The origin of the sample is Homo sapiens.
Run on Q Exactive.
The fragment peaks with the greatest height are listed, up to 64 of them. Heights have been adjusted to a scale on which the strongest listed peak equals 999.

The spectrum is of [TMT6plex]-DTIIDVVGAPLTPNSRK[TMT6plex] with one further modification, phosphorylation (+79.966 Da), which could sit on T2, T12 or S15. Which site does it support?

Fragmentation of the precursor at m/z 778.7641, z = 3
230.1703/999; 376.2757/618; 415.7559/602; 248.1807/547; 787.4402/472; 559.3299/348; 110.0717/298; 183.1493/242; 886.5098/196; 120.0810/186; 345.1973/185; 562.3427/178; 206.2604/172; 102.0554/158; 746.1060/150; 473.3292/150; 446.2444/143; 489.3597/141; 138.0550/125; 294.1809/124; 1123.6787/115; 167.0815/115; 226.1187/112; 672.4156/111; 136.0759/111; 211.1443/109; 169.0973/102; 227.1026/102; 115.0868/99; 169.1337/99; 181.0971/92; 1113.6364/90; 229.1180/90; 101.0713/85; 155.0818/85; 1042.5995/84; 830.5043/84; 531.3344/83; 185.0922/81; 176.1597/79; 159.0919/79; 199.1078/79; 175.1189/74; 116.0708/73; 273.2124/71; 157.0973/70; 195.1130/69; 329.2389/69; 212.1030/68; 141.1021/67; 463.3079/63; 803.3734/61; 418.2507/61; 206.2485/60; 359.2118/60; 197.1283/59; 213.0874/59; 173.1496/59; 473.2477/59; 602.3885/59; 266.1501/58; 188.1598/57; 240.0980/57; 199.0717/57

It sits on T12: [TMT6plex]-DTIIDVVGAPLT[Phospho]PNSRK[TMT6plex]. Checked against y5^2 at 415.7559 and y5 at 830.5043: T12 fits, no fit for S15. b3 at 559.3299, b5 at 787.4402 and b6 at 886.5098: consistent with T12, not with T2.

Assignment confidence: very strong
Ion assignments:
y1 +K[TMT6plex] 376.2757
y5 830.5043
y5^2 415.7559
b1 +[TMT6plex]-D 345.1973
b2 +T 446.2444
b3 +I 559.3299
b4 +I 672.4156
b5 +D 787.4402
b6 +V 886.5098
b8 +VG 1042.5995
b9 +A 1113.6364
y3-NH3 602.3885
y8-H3PO4 1123.6787
y8-H3PO4^2 562.3427
a2 418.2507
a3 531.3344
p-H3PO4^3 746.1060
GAP internal 226.1187
tag ion 230.1703